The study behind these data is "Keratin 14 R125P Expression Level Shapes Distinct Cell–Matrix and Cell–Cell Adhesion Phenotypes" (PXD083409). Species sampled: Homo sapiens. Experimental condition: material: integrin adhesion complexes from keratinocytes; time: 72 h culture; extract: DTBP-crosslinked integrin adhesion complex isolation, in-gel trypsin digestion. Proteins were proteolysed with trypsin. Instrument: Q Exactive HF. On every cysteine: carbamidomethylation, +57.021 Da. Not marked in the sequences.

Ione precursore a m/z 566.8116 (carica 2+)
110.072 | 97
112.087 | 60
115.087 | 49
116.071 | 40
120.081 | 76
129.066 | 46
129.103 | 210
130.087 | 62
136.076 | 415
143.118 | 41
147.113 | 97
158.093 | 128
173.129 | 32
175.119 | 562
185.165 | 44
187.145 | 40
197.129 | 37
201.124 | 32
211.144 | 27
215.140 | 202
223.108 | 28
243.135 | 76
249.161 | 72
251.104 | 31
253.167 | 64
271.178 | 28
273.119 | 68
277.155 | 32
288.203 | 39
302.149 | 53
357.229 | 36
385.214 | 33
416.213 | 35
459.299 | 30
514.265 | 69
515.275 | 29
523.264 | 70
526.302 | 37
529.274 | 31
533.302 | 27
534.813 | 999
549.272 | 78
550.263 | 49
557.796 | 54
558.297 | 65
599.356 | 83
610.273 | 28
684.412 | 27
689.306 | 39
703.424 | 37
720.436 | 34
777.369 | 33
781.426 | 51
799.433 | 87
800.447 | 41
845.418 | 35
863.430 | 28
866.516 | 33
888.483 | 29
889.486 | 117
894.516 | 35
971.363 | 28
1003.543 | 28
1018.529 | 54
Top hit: LRDEIM(ox)ALR (99%)
Modified residues: oxidation on M6 | Formula: C47H85N15O15S | Calculated mass: 1131.6070 Da | Explained intensity: 43% | Bond coverage: 4 of 8 | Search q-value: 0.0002 | Protein's organism: Homo sapiens
Fragment matches: 534.81 parent-64^2, 175.12 y(1), 158.09 y(1)-17, 799.43 y(7)-64, 514.27 b(4), 558.30 parent-17^2, 253.17 b(2)-17, 112.09 Imm-R-17, 781.43 b(7)-64, 288.20 y(2), 357.23 a(3), 845.42 b(7), 271.18 y(2)-17, 863.43 y(7)